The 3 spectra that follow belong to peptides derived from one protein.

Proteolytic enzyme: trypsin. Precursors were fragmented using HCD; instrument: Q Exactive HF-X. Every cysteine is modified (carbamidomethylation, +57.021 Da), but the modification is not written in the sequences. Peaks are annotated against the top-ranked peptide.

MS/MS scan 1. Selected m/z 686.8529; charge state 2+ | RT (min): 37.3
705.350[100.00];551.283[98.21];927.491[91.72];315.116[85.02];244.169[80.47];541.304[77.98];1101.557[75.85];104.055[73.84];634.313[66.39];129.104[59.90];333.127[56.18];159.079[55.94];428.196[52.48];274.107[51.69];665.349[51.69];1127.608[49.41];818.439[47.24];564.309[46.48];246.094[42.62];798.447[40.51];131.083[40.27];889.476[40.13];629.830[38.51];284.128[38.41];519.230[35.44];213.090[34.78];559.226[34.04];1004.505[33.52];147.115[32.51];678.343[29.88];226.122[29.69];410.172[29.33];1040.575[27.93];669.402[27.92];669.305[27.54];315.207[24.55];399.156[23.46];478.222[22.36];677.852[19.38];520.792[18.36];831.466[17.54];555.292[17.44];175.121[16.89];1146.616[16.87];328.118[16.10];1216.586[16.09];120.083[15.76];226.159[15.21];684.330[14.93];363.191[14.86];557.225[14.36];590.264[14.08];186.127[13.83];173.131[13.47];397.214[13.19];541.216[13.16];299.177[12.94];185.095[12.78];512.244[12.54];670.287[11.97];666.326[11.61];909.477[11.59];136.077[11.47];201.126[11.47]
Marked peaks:
| m/z | ion |
|---|---|
| 147.115 | y1 |
| 244.169 | y2 |
| 315.207 | y3 |
| 541.304 | y5 |
| 669.402 | y6 |
| 798.447 | y7 |
| 927.491 | y8 |
| 1040.575 | y9 |
| 520.792 | y9++ |
| 1127.608 | y10 |
| 564.309 | y10++ |
| 629.830 | y11++ |
| 246.094 | b2 |
| 333.127 | b3 |
| 129.104 | y1-H2O |
| 226.159 | y2-H2O |
| 909.477 | y8-H2O |
| 315.116 | b3-H2O |
| 677.852 | p-H2O++ |
| 678.343 | p-NH3++ |
| 173.131 | int(SI-CO) |
| 201.126 | int(SI) |
| 104.055 | M immonium |
Top candidate: (carb)-AMSIEEKPEAPK (0.90)

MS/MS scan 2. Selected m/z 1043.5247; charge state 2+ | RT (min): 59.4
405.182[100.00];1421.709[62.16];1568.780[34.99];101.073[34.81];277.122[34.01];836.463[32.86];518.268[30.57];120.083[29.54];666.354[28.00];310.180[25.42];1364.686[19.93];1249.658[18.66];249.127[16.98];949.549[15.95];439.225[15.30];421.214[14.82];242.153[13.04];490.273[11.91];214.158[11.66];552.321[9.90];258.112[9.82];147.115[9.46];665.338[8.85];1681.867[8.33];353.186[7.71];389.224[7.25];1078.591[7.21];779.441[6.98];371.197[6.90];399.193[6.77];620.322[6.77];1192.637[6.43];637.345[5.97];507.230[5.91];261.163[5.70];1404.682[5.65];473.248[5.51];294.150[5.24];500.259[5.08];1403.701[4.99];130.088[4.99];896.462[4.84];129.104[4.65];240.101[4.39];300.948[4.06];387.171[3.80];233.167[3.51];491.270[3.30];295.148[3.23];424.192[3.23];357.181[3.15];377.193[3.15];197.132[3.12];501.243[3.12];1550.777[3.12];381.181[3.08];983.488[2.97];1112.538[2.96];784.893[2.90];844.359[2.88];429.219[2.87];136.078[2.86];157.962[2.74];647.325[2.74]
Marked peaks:
| m/z | ion |
|---|---|
| 147.115 | y1 |
| 310.180 | y2 |
| 439.225 | y3 |
| 666.354 | y5 |
| 779.441 | y6 |
| 836.463 | y7 |
| 949.549 | y8 |
| 1078.591 | y9 |
| 1192.637 | y10 |
| 1249.658 | y11 |
| 1364.686 | y12 |
| 1421.709 | y13 |
| 1568.780 | y14 |
| 784.893 | y14++ |
| 1681.867 | y15 |
| 277.122 | b2 |
| 405.182 | b3 |
| 518.268 | b4 |
| 665.338 | b5 |
| 129.104 | y1-H2O |
| 130.088 | y1-NH3 |
| 421.214 | y3-H2O |
| 1403.701 | y13-H2O |
| 1404.682 | y13-NH3 |
| 1550.777 | y14-H2O |
| 896.462 | y16-H2O++ |
| 387.171 | b3-H2O |
| 500.259 | b4-H2O |
| 501.243 | b4-NH3 |
| 647.325 | b5-H2O |
| 249.127 | a2 |
| 490.273 | a4 |
| 637.345 | a5 |
| 214.158 | int(QL-CO) |
| 233.167 | int(LF-CO) |
| 240.101 | int(EQ-H2O) |
| 242.153 | int(QL) |
| 258.112 | int(EQ) |
| 261.163 | int(LF) |
| 353.186 | int(EQL-H2O) |
| 357.181 | int(NEL) |
| 371.197 | int(EQL) |
| 389.224 | int(QLF) |
| 101.073 | Q immonium |
| 120.083 | F immonium |
| 136.078 | Y immonium |
Top candidate: FEQLFGN(deam)GNELGLNIEYK (0.99)

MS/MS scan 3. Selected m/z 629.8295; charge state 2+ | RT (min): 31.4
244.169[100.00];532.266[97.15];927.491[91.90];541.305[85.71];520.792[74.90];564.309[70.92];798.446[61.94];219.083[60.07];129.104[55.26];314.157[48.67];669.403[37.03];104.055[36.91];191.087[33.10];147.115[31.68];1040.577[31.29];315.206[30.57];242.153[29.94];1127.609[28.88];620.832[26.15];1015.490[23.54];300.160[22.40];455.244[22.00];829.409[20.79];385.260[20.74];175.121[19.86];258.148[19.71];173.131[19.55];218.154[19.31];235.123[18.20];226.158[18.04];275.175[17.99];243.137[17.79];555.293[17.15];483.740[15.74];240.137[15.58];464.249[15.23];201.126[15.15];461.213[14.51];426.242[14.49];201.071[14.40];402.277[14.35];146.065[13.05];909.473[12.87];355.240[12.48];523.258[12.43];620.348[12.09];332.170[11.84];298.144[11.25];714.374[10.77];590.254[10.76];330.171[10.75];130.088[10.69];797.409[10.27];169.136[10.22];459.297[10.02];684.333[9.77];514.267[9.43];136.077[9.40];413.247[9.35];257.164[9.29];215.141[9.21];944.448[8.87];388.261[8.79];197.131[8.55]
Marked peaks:
| m/z | ion |
|---|---|
| 147.115 | y1 |
| 244.169 | y2 |
| 315.206 | y3 |
| 541.305 | y5 |
| 669.403 | y6 |
| 798.446 | y7 |
| 927.491 | y8 |
| 464.249 | y8++ |
| 1040.577 | y9 |
| 520.792 | y9++ |
| 1127.609 | y10 |
| 564.309 | y10++ |
| 219.083 | b2 |
| 332.170 | b3 |
| 461.213 | b4 |
| 590.254 | b5 |
| 944.448 | b8 |
| 1015.490 | b9 |
| 129.104 | y1-H2O |
| 130.088 | y1-NH3 |
| 226.158 | y2-H2O |
| 426.242 | y4-H2O |
| 909.473 | y8-H2O |
| 455.244 | y8-H2O++ |
| 201.071 | b2-H2O |
| 314.157 | b3-H2O |
| 191.087 | a2 |
| 173.131 | int(SI-CO) |
| 201.126 | int(SI) |
| 215.141 | int(IE-CO) |
| 240.137 | int(EK-H2O) |
| 243.137 | int(IE) |
| 258.148 | int(EK) |
| 298.144 | int(PEA) |
| 330.171 | int(SIE) |
| 104.055 | M immonium |
Top candidate: MSIEEKPEAPK (0.99)

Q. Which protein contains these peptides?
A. Glucose-1-phosphate thymidylyltransferase (rfbA, A0A2R7ZXY9, Carnobacterium divergens).

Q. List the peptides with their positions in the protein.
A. FEQLFGNGNELGLNIEYK (61-78), AMSIEEKPEAPK (154-165), MSIEEKPEAPK (155-165).

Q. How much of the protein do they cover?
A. The peptides include 30 of the 290 residues of the protein (10%).